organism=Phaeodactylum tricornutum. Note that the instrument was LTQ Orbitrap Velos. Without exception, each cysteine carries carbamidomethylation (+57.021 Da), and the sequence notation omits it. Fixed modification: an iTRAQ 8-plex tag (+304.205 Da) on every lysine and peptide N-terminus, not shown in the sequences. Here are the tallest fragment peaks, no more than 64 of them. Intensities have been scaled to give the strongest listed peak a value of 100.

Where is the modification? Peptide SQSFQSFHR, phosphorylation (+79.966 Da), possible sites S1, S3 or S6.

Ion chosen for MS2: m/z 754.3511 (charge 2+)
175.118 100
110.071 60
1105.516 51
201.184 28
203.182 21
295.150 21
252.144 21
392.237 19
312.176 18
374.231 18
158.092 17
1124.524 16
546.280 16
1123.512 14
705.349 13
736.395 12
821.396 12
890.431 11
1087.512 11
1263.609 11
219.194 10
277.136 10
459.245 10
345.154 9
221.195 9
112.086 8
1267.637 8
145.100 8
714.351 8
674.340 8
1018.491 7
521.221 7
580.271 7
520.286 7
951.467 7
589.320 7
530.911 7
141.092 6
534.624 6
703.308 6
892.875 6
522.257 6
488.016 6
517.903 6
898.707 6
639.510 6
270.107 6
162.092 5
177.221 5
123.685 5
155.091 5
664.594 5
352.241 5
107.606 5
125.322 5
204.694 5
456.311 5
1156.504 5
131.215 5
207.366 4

SQS[+79.9663]FQSFHR, with S3 as the site. Fits S3, not S1: b1 at 392.237 and b2 at 520.286. Evidence: y4 at 546.280, y5 at 674.340 and y6 at 821.396. Fits S3. Does not fit S6.

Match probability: 0.98
Peaks accounted for: 110.071 immonium H | 112.086 immonium R-NH3 | 158.092 y1-NH3 | 175.118 y1 | 295.150 y2-NH3 | 312.176 y2 | 392.237 b1 | 459.245 y3 | 520.286 b2 | 546.280 y4 | 589.320 b3-H3PO4 | 674.340 y5 | 705.349 precursor-H3PO4++ | 736.395 b4-H3PO4 | 821.396 y6 | 890.431 y7-H3PO4 | 951.467 b6-H3PO4 | 1018.491 y8-H3PO4